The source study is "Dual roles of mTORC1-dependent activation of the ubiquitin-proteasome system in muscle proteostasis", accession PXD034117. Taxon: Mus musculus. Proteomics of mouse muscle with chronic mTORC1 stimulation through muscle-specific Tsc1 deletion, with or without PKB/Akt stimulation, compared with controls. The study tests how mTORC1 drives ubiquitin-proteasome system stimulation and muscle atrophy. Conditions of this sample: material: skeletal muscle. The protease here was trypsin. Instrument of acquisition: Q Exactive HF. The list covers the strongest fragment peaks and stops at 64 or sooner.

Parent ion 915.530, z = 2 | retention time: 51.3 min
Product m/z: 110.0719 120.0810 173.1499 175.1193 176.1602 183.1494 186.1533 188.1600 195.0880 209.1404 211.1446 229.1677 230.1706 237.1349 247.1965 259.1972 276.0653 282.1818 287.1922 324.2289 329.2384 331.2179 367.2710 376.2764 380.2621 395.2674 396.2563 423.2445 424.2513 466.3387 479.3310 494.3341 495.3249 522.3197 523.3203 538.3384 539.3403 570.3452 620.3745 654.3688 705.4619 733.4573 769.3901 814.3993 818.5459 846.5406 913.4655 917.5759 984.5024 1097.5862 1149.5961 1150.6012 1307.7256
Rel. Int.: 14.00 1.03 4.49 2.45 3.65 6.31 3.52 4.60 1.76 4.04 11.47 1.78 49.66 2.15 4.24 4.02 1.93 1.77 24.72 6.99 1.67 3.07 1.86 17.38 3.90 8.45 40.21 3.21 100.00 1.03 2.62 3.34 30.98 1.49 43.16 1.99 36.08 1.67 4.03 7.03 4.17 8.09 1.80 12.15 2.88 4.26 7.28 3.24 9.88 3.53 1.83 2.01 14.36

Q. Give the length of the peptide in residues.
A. 12 residues in total.

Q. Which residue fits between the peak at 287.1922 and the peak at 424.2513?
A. The two peaks differ by 137.0591; this matches histidine (H), residue mass 137.0589.

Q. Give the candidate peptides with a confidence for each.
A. {"(+229.16)-GHVPLIAVC(+57.02)DYK(+229.16)": "90%"}

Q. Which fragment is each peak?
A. 110.07 is imm. H, 183.15 is int PL-CO, 209.14 is int HV-CO, 211.14 is int PL, 230.17 is whole tag, 237.13 is int HV, 259.20 is a1, 276.07 is int C(+57.02)D, 287.19 is b1, 324.23 is int PLI, 376.28 is y1, 395.27 is int PLIA, 396.26 is a2, 424.25 is b2, 494.33 is int PLIAV, 495.32 is a3, 523.32 is b3, 539.34 is y2, 620.37 is b4, 654.37 is y3, 705.46 is a5, 733.46 is b5, 814.40 is y4, 818.55 is a6, 846.54 is b6, 913.47 is y5, 917.58 is b7, 984.50 is y6, 1097.59 is y7, 1307.73 is y9

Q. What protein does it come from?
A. Plectin (Plec, Q9QXS1), residues 950 to 961.

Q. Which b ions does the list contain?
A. b1, b2, b3, b4, b5, b6 and b7.